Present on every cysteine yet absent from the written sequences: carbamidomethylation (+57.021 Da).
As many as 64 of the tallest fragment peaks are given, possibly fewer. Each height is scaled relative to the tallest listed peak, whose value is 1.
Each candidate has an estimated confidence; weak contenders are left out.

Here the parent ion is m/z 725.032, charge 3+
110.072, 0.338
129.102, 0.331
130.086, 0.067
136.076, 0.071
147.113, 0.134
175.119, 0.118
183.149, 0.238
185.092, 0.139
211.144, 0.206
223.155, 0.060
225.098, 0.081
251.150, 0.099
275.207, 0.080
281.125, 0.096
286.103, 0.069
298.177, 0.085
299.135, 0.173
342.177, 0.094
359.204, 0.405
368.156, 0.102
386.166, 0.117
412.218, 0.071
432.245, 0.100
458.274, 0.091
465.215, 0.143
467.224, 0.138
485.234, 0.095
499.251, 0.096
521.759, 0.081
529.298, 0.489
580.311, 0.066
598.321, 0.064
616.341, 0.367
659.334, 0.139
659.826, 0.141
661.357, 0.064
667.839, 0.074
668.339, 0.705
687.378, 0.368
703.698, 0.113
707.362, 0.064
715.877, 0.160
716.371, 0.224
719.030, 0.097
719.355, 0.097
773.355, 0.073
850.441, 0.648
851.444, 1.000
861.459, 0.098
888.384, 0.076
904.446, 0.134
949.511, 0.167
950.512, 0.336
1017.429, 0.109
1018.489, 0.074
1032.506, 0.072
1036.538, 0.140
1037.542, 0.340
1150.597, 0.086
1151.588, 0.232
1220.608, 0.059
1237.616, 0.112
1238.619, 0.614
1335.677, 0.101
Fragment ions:
147.11 → y1
275.21 → y2
861.46 → y7
225.10 → b2
129.10 → y1-H2O
130.09 → y1-NH3
703.70 → parent-CH4SO^3
719.03 → parent-H2O^3
719.36 → parent-NH3^3
110.07 → imm(H)
Likeliest peptide: HSNLM(ox)LEDLDKSQEEIKK (confidence 60%)
Apparently also in the isolation window: LPSNSVYAGTVPSR (2+, m/z 724.38): y1 175.12, b2 211.14, b3 298.18, y3 359.20, b4 412.22, y4 458.27, b5 499.25, b6 598.32, y6 616.34, y7 687.38, y8 850.44, y9 949.51, y10 1036.54, y12 1237.62

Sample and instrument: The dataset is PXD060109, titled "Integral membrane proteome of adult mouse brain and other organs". Sample origin: Mus musculus. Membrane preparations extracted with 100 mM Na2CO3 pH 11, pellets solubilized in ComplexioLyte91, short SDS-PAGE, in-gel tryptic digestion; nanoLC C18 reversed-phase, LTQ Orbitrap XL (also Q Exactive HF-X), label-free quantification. Sample conditions: genotype: wild type; material: lung; extract: integral membrane fraction (carbonate-extracted); time: adult. Proteolysis was carried out with trypsin.